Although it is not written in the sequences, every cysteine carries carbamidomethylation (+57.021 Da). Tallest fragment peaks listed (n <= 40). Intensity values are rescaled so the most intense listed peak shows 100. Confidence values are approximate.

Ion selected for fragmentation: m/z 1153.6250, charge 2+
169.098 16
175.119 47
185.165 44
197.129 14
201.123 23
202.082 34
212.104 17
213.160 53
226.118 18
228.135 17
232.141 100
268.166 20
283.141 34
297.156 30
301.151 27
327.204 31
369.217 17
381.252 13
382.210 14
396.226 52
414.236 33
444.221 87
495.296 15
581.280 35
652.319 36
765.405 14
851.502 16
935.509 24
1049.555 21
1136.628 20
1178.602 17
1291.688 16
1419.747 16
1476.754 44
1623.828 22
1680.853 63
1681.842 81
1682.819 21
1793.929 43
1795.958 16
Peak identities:
mz,ion
175.119,y1
185.165,a2
202.082,internal NS
213.160,b2
228.135,internal LN
232.141,y2
283.141,internal NSV-H2O
301.151,internal NSV
327.204,b3
396.226,b4-H2O
414.236,b4
444.221,y4
495.296,b5-H2O
581.280,y5
652.319,y6
765.405,y7
935.509,y9
1049.555,y10
1178.602,y11
1291.688,y12
1419.747,y14
1476.754,y15
1623.828,y16
1680.853,y17
1793.929,y18
Sequence: VLNSVIGFGGAIENGLIAHPDGR (prob. 99%)
Mass error: +7.6 ppm; Intensity explained: 73%; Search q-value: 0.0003; Cleavage: one end was not made by the enzyme

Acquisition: Derived from Chlamydomonas reinhardtii. Recorded for this sample: strain: M32; genotype: wild type; material: isolated cilia. Protein cleavage by trypsin. Instrument: Q Exactive HF, HCD.